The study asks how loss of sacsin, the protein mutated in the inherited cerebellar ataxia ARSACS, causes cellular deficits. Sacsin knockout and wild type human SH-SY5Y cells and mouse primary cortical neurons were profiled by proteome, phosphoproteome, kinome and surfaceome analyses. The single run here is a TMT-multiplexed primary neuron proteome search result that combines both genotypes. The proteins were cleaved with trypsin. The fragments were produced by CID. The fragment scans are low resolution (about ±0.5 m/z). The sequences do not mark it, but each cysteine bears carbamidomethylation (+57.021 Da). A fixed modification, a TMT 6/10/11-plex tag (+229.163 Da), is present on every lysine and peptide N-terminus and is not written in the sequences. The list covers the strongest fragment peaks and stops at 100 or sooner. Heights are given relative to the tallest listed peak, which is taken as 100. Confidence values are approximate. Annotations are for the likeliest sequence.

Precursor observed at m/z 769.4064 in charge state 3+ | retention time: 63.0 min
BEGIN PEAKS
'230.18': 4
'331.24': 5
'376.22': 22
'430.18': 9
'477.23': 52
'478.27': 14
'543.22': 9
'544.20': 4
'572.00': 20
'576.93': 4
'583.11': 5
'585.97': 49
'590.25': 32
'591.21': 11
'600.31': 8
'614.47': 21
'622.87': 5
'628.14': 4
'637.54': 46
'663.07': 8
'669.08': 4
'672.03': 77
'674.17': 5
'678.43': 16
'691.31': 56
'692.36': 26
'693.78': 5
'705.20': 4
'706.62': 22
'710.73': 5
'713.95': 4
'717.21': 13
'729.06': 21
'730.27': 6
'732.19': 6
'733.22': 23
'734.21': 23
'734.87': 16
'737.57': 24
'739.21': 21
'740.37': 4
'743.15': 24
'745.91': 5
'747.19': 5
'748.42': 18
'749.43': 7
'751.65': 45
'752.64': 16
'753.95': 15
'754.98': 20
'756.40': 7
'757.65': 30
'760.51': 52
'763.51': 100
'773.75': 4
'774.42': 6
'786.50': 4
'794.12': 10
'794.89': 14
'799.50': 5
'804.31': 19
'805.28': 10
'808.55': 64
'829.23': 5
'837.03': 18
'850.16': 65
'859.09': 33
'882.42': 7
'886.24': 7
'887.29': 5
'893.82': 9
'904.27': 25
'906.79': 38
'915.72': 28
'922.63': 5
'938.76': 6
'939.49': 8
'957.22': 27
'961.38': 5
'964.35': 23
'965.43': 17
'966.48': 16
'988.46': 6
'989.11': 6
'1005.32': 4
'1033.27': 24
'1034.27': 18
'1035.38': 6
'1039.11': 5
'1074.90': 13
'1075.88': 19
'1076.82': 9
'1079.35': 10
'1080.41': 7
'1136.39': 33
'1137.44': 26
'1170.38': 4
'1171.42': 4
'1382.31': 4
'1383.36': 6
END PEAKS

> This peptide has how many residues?
Residues: 17.

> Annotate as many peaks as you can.
376.22: y1 +K
477.23: y2 +T
590.25: y3 +L
691.31: y4 +T
804.31: y5 +L
964.35: y6 +C
1079.35: y7 +D
1136.39: y8 +G
637.54: y9++ +H
710.73: y10++ +F
739.21: y11++ +G
773.75: y12++ +S(-18.01)
882.42: y14++ +GC
938.76: y15++ +I
988.46: y16++ +V
331.24: b1 +T
430.18: b2 +V
543.22: b3 +I
600.31: b4 +G
760.51: b5 +C
829.23: b6 +S(-18.01)
886.24: b7 +G
1033.27: b8 +F
1170.38: b9 +H
585.97: b9++
614.47: b10++ +G
672.03: b11++ +D
751.65: b12++ +C
808.55: b13++ +L
859.09: b14++ +T
915.72: b15++ +L
763.51: precursor-H2O+++
478.27: y2 iso1
544.20: b3 iso1
591.21: y3 iso1
692.36: y4 iso1
805.28: y5 iso1
965.43: y6 iso1
1034.27: b8 iso1
1080.41: y7 iso1
1137.44: y8 iso1

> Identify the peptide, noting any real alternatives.
1. TVIGCS(-18.01)GFHGDCLTLTK [85%]